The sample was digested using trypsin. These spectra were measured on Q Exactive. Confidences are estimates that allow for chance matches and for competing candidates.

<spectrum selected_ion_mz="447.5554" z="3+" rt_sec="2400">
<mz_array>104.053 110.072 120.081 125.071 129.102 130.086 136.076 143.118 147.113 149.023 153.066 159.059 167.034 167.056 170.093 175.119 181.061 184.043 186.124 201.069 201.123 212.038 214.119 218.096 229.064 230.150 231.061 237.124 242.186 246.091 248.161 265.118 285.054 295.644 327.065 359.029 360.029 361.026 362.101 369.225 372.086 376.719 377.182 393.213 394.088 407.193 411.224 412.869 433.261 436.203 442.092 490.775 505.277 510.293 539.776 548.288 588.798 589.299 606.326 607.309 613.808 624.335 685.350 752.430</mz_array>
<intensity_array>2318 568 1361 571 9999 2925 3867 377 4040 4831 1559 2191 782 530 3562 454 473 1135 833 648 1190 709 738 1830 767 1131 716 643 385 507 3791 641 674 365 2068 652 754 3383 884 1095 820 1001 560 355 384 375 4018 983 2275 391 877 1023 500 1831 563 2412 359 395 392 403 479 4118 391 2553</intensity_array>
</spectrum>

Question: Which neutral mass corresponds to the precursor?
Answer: Evaluating 3 × (m/z − 1.00728) gives 1339.644 Da.

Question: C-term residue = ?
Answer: K (lysine).

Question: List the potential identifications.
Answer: NMDDIKNVYTK [99%]

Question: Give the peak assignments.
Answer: 104.053 is Imm-M | 129.102 is y1-H2O | 130.086 is y1-NH3 | 136.076 is Imm-Y | 147.113 is y1 | 186.124 is int. NV-CO | 214.119 is int. NV | 218.096 is a2 | 229.064 is b2-NH3 | 230.150 is y2-H2O | 231.061 is int. DD | 237.124 is int. YT-CO | 242.186 is int. IK | 246.091 is b2 | 248.161 is y2 | 265.118 is int. YT | 362.101 is int. MDD | 376.719 is y6++ | 377.182 is int. NVY | 393.213 is y3-H2O | 411.224 is y3 | 433.261 is y7++ | 490.775 is y8++ | 505.277 is int. KNVY | 510.293 is y4 | 539.776 is y9-NH3++ | 548.288 is y9++ | 606.326 is y5-H2O | 607.309 is y5-NH3 | 613.808 is y10++ | 624.335 is y5 | 752.430 is y6

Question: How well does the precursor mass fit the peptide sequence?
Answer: The m/z calculates to 447.5553, so the error is +0.1 ppm.

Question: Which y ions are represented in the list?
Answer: y1, y2, y3, y4, y5, y6, y7, y8, y9 and y10.

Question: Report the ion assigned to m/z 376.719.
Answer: m/z 376.719 = y6++; the last 6 residues (KNVYTK), charge 2+.

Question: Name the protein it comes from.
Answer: Ba1 globin, like (hbba1, A0A8C4DPK7), residues 78 to 88; the same sequence is also encoded elsewhere (other genes: 1).